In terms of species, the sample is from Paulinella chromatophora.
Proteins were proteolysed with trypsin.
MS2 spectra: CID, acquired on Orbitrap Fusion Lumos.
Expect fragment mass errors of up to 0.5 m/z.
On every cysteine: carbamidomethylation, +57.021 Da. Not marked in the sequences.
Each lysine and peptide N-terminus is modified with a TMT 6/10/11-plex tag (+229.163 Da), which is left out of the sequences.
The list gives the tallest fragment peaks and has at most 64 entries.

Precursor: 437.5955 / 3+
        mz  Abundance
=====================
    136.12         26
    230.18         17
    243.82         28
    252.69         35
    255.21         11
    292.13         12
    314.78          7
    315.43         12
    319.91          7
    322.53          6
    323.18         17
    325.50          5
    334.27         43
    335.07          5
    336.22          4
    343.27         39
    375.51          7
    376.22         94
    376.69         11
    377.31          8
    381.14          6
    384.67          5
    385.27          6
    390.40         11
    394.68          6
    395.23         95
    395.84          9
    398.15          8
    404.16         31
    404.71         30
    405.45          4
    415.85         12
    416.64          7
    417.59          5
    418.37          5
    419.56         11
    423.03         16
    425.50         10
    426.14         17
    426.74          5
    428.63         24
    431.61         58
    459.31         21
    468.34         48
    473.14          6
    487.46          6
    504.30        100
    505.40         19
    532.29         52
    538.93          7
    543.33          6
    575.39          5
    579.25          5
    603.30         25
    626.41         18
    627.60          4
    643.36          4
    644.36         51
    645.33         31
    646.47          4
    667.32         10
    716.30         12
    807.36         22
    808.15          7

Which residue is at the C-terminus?
Lysine (K)

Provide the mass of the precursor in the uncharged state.
1309.765 Da. Working: subtract the proton mass 1.00728 from the m/z, then multiply by 3.

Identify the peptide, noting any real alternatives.
ALETYQK
Estimated confidence: 0.95
Next best: none

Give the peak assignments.
136.12 (Y immonium), 252.69 (y(2)++), 323.18 (b(4)++), 334.27 (y(3)++), 376.22 (y(1)+), 384.67 (y(4)++), 395.23 (b(5)-H2O++), 404.16 (b(5)++), 431.61 (precursor-H2O+++), 459.31 (b(6)-H2O++), 468.34 (b(6)++), 504.30 (y(2)+), 505.40 (y(2)+ 13C), 543.33 (b(3)+), 626.41 (b(4)-H2O+), 627.60 (b(4)-H2O+ 13C), 644.36 (b(4)+), 667.32 (y(3)+), 807.36 (b(5)+)

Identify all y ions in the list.
y1, y2, y3 and y4.